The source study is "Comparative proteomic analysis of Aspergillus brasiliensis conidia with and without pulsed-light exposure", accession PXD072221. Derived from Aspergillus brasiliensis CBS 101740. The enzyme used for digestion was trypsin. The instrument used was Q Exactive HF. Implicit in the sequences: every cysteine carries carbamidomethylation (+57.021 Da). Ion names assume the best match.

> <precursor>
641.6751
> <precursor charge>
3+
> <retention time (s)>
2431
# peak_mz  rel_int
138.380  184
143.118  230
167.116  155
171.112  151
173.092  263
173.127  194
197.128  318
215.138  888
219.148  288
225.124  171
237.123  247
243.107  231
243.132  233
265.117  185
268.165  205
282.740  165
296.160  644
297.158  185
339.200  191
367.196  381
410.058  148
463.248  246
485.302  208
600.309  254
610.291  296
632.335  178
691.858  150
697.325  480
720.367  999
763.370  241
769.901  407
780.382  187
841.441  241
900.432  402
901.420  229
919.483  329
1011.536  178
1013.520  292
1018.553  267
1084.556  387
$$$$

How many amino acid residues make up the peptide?
Peptide length = 19 residues.

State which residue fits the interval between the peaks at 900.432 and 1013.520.
The match is leucine or isoleucine (L/I): gap 113.088, residue mass 113.084.

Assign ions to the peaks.
463.25: y5, 600.31: y6, 763.37: y7, 900.43: y8, 1013.52: y9, 1084.56: y10, 691.86: y13^2+, 720.37: y14^2+, 769.90: y15^2+, 243.13: b2, 225.12: b2-H2O, 296.16: b3-H2O, 367.20: b4-H2O, 215.14: a2, 143.12: int(AV-CO), 171.11: int(AV), 243.11: int(GAN)

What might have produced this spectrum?
ELAAVGANLALHYHAASSK (very strong, 99%)

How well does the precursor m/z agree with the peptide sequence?
Error +1.3 ppm vs. calculated m/z 641.6743.

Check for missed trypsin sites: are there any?
No.

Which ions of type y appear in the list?
y5, y6, y7, y8, y9, y10, y13, y14 and y15.

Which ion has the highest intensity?
m/z 720.367 is y14^2+: the last 14 residues (GANLALHYHAASSK), charge 2+.